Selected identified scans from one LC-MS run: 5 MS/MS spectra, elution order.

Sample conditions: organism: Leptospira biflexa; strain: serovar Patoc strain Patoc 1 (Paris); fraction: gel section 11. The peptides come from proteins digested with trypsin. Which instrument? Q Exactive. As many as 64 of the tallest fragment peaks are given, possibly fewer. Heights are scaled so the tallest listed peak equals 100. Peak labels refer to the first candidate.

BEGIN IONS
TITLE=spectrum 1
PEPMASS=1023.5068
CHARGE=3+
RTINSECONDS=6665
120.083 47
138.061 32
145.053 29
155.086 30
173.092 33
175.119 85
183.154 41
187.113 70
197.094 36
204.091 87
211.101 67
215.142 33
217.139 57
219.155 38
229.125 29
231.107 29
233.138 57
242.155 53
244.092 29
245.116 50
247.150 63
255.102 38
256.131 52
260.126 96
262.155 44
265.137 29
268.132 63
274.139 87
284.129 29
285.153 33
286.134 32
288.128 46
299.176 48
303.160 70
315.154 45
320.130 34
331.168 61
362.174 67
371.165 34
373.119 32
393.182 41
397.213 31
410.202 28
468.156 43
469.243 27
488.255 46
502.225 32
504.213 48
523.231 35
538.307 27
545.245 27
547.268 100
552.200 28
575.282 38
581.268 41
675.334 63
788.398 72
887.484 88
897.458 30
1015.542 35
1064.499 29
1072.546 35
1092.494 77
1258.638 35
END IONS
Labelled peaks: 120.083 immonium F, 175.119 y1, 219.155 a2, 229.125 b2-18, 247.150 b2, 265.137 y4-18^2, 274.139 y4^2, 284.129 internal-GEP, 299.176 internal-QLG, 362.174 b3, 371.165 internal-GQGQ, 547.268 y4, 675.334 y5, 788.398 y6, 887.484 y7, 897.458 b16-18^2, 1015.542 y8, 1064.499 a10, 1072.546 y9, 1092.494 b10, 1258.638 y22-17^2
Candidate: VFDSSVDRGEPFSFQLGQGQVIQGWER, 90%
Precursor error: +6.4 ppm | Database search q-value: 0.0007 | Measured neutral mass: 3067.499 Da

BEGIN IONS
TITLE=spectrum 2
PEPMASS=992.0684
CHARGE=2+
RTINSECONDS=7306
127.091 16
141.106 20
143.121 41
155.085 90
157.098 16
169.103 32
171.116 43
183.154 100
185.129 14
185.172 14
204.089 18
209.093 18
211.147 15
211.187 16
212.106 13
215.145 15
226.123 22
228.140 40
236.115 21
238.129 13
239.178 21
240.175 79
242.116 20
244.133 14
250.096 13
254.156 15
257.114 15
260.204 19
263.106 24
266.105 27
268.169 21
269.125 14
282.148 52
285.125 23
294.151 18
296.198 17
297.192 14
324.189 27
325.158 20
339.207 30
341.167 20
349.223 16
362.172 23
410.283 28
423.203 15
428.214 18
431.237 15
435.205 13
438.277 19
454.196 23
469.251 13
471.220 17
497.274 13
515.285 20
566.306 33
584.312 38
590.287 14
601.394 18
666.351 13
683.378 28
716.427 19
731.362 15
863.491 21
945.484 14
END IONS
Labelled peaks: 143.121 a2, 171.116 b2, 228.140 b3, 260.204 y2, 410.283 a5, 438.277 b5, 601.394 y5, 716.427 y6, 863.491 y7
Candidate: AVGPIPANSTLVFDVELIK, 90%
Precursor error: +6.8 ppm | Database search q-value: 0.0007 | Measured neutral mass: 1982.122 Da

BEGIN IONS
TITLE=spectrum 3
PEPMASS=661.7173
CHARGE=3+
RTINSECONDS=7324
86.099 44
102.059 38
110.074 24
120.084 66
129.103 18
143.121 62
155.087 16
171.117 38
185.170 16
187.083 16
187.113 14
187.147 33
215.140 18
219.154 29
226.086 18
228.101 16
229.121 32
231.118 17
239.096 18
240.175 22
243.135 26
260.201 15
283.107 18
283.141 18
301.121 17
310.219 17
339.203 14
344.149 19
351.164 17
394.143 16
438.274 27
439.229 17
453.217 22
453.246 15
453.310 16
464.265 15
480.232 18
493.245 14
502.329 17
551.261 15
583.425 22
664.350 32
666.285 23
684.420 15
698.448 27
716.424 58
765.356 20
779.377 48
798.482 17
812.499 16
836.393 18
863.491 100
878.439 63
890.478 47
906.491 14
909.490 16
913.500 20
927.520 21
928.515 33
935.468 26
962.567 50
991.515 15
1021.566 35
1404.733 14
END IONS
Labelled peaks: 86.099 immonium L/I, 102.059 immonium E, 120.084 immonium F, 129.103 y1-18, 143.121 a2, 171.117 b2, 187.147 y3^2, 260.201 y2, 283.141 internal-PAN, 344.149 internal-DVE, 438.274 b5, 502.329 y4, 716.424 y6, 863.491 y7, 890.478 b10-18, 962.567 y8, 1021.566 b11
Candidate: AVGPIPANSTLVFDVELIK, 90%
Precursor error: +10.7 ppm | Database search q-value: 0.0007 | Measured neutral mass: 1982.130 Da

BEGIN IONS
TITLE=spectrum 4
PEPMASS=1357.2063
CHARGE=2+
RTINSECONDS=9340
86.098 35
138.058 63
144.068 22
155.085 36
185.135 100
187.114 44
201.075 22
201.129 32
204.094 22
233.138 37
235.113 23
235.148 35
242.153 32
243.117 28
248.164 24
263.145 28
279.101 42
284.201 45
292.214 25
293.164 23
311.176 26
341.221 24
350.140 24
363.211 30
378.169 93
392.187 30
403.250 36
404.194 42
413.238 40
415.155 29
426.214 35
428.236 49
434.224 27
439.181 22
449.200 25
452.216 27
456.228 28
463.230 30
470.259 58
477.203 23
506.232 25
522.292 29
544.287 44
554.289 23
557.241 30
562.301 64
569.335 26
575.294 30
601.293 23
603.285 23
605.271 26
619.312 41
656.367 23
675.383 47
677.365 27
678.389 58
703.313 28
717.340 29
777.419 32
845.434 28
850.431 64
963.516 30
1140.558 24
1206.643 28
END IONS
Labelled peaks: 86.098 immonium L/I, 185.135 b2, 284.201 b3, 378.169 internal-VYD, 392.187 internal-YDL, 413.238 internal-LELG, 463.230 internal-TFDV, 522.292 y4, 544.287 b5-18, 562.301 b5, 675.383 b6, 678.389 y6, 850.431 y8, 963.516 y9, 1206.643 y23-18^2
Candidate: IAVYDLGGGTFDVSILELGDGVFEVK, 90%
Precursor error: +3.0 ppm | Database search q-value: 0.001 | Measured neutral mass: 2712.398 Da

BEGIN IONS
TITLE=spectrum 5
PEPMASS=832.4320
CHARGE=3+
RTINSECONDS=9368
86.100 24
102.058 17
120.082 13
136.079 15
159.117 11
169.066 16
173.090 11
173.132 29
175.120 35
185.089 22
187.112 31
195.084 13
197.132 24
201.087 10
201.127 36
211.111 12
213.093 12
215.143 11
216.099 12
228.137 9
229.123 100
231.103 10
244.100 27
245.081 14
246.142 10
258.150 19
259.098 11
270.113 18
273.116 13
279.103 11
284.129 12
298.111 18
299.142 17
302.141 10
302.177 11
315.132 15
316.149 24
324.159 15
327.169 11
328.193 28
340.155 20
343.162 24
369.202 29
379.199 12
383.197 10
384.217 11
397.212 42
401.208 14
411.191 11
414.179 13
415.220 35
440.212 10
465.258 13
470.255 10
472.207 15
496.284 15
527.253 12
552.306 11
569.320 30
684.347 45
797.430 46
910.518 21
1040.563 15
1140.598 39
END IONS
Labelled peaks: 102.058 immonium E, 159.117 internal-VS-28, 175.120 y1, 187.112 internal-VS, 197.132 internal-LT-18, 201.127 a2, 211.111 b2-18, 213.093 internal-TE-18, 215.143 internal-LT, 229.123 b2, 231.103 internal-TE, 258.150 internal-SVA, 259.098 internal-EE, 284.129 internal-DVS-18, 302.141 internal-DVS, 315.132 internal-ANE, 316.149 internal-IDS, 328.193 b3, 343.162 internal-NEV, 369.202 y3, 397.212 b4-18, 401.208 internal-DVSV, 415.220 b4, 465.258 y4-17, 472.207 internal-NEVE, 496.284 b5-18, 569.320 y5, 684.347 y6, 797.430 y7, 910.518 y8, 1140.598 y10
Candidate: LDVSVANEVEEGLTELIDSLGHR, 90%
Precursor error: +7.6 ppm | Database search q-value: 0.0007 | Measured neutral mass: 2494.274 Da